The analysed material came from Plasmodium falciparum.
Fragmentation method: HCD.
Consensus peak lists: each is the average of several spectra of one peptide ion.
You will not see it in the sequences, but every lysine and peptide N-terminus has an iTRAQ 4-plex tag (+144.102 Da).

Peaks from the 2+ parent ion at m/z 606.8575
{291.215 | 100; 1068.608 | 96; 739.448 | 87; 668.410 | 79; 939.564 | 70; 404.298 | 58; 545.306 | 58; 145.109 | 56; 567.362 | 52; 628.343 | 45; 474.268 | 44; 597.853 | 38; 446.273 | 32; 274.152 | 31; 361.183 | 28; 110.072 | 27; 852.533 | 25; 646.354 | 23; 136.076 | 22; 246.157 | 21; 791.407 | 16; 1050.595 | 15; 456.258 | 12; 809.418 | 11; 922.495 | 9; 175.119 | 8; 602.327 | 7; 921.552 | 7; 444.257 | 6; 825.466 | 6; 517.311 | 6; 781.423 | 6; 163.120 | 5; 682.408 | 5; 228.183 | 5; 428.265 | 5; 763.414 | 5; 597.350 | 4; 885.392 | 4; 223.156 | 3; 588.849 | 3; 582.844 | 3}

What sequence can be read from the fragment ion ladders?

Precursor at m/z 606.8575 and 2+, hence neutral mass 1211.700 Da.

y ladder, starting at 19.018 for water plus a proton, read from the C-terminus:
y1 291.215: +272.197 = K(+144.10)
y2 404.298: +113.083 = L/I
y3 567.362: +163.064 = Y
y4 668.410: +101.048 = T
y5 739.448: +71.038 = A
y6 852.533: +113.085 = L/I
y7 939.564: +87.031 = S
Remaining mass between the last y ion and MH+: 273.14 = E with the terminal +144.10

We read the b series from the N-terminus, starting from a proton (1.007):
b1 274.152: +273.145 = E with the terminal +144.10
b2 361.183: +87.031 = S
b3 474.268: +113.085 = L/I
b4 545.306: +71.038 = A
b5 646.354: +101.048 = T
b6 809.418: +163.064 = Y
b7 922.495: +113.077 = L/I
From the last b ion to the whole peptide (MH+, less water): 272.20 = K(+144.10)

Peptide match ESLATYLK; calc. mass 1211.701 Da. Note that the steps do not separate L from I.

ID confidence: 99%
Annotated peaks: 291.215 = y1 +K, 404.298 = y2 +L, 567.362 = y3 +Y, 668.410 = y4 +T, 739.448 = y5 +A, 852.533 = y6 +L, 939.564 = y7 +S, 274.152 = b1 +E, 361.183 = b2 +S, 474.268 = b3 +L, 545.306 = b4 +A, 646.354 = b5 +T, 809.418 = b6 +Y, 922.495 = b7 +L, 921.552 = y7-18, 456.258 = b3-18, 628.343 = b5-18, 791.407 = b6-18, 246.157 = a1, 446.273 = a3, 517.311 = a4, 781.423 = a6, 597.853 = precursor-18^2, 136.076 = Imm-Y, 145.109 = whole tag